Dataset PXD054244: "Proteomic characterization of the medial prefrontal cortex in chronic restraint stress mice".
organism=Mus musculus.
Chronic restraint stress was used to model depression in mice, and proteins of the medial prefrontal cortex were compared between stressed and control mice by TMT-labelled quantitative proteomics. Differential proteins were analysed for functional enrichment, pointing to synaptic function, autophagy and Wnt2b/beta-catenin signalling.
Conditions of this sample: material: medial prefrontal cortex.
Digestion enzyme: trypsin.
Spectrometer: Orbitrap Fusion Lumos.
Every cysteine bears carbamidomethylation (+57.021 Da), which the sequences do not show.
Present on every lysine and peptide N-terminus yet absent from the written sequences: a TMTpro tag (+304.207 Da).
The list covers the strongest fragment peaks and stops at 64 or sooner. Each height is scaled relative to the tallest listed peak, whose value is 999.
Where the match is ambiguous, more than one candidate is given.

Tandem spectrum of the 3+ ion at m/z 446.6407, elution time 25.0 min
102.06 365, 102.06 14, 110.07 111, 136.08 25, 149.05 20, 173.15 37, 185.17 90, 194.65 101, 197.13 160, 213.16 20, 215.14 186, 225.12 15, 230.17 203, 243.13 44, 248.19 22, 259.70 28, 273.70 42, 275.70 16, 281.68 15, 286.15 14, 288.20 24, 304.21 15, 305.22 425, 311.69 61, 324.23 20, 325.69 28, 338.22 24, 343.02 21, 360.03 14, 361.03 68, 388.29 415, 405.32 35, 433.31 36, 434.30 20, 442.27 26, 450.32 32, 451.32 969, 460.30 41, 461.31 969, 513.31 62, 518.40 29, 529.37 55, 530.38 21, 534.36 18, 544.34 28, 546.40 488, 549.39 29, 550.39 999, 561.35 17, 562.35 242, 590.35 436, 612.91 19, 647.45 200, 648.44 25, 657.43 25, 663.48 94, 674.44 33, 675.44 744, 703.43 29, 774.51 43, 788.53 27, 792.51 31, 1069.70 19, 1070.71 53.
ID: VASLLVK (fair)
Measured neutral mass: 1336.900 Da
Peak annotations:
102.06 365 "?", 102.06 14 "?", 110.07 111 "?", 136.08 25 "?", 149.05 20 "?", 173.15 37 "?", 185.17 90 "?", 194.65 101 "?", 197.13 160 "?", 213.16 20 "?", 215.14 186 "?", 225.12 15 "?", 230.17 203 "?", 243.13 44 "?", 248.19 22 "?", 259.70 28 "?", 273.70 42 "?", 275.70 16 "y2²⁺", 281.68 15 "?", 286.15 14 "?", 288.20 24 "?", 304.21 15 "?", 305.22 425 "tag ion", 311.69 61 "?", 324.23 20 "?", 325.69 28 "?", 338.22 24 "?", 343.02 21 "?", 360.03 14 "?", 361.03 68 "?", 388.29 415 "?", 405.32 35 "?", 433.31 36 "y1-H2O", 434.30 20 "y1-NH3", 442.27 26 "?", 450.32 32 "?", 451.32 969 "y1", 460.30 41 "?", 461.31 969 "?", 513.31 62 "?", 518.40 29 "?", 529.37 55 "?", 530.38 21 "?", 534.36 18 "a3", 544.34 28 "b3-H2O", 546.40 488 "?", 549.39 29 "?", 550.39 999 "y2", 561.35 17 "?", 562.35 242 "b3", 590.35 436 "?", 612.91 19 "?", 647.45 200 "a4", 648.44 25 "?", 657.43 25 "b4-H2O", 663.48 94 "y3", 674.44 33 "?", 675.44 744 "b4", 703.43 29 "?", 774.51 43 "?", 788.53 27 "b5", 792.51 31 "?", 1069.70 19 "?", 1070.71 53 "?".